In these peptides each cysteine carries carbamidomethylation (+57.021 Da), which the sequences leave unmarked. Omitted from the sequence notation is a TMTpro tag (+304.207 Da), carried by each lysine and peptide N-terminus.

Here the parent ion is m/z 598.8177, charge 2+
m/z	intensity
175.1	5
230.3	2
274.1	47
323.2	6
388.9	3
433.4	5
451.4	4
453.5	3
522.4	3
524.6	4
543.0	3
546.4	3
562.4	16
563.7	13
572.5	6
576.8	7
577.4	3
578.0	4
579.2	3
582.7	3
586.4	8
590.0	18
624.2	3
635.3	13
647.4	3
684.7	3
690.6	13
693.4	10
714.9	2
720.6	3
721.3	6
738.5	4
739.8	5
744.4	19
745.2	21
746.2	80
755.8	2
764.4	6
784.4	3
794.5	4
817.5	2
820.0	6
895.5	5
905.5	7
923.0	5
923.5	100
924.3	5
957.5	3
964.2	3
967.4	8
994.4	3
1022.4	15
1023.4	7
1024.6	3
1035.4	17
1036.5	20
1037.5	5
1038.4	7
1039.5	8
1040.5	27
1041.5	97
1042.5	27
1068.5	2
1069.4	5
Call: QEMTEVR, probability 98%
Modifications: only the fixed ones; Mass error: +1.4 ppm; Matched intensity: 34%; Backbone bonds with an ion: 6 of 6; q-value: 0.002; Organism: Mus musculus; Precursor neutral mass: 1195.621 Da; Peptide ends: one end was not made by the enzyme; Order taken from the database: none
Matched peaks: 175.1 y1, 274.1 y2, 635.3 y5, 764.4 y6, 433.4 b1, 562.4 b2, 693.4 b3, 794.5 b4, 923.5 b5, 1022.4 b6, 905.5 b5-H2O, 590.0 parent-H2O²⁺, 1023.4 b6 M+1

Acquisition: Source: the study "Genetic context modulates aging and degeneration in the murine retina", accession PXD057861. In terms of species, the sample is from Mus musculus. Proteolysis was carried out with trypsin. The mass spectrometer used was Orbitrap Eclipse, with CID as the fragmentation method. Low-resolution MS/MS; allow 0.5 m/z on fragment masses.